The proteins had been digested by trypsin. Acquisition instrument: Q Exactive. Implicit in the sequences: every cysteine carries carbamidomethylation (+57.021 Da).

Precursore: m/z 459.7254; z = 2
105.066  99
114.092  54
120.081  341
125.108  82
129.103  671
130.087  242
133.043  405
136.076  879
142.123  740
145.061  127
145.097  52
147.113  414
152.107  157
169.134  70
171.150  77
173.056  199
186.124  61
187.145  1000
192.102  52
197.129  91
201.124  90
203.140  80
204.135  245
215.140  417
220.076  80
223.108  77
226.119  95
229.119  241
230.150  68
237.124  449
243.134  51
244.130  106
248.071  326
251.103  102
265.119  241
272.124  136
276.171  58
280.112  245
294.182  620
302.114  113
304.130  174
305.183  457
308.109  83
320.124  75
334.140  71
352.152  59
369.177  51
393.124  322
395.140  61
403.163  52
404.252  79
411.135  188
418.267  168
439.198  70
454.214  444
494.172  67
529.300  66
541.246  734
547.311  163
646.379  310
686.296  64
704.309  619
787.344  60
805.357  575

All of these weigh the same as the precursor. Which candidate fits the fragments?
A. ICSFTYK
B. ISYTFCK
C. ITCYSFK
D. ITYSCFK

Which one? D, ITYSCFK. Ion matches (b and y): 2 for A, 4 for B, 5 for C and 7 for D.

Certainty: 0.99
What each peak is:
120.081	immonium F
129.103	y1-H2O
130.087	y1-NH3
133.043	immonium C(cam)
136.076	immonium Y
147.113	y1
187.145	a2
197.129	b2-H2O
215.140	b2
220.076	int. SC-CO
223.108	int. YS-CO
237.124	int. TY-CO
248.071	int. SC
251.103	int. YS
265.119	int. TY
276.171	y2-H2O
280.112	int. CF-CO
294.182	y2
308.109	int. CF
334.140	int. TYS-H2O
352.152	int. TYS
393.124	int. YSC-H2O
395.140	int. SCF
411.135	int. YSC
454.214	y3
541.246	y4
686.296	y5-H2O
704.309	y5
787.344	y6-H2O
805.357	y6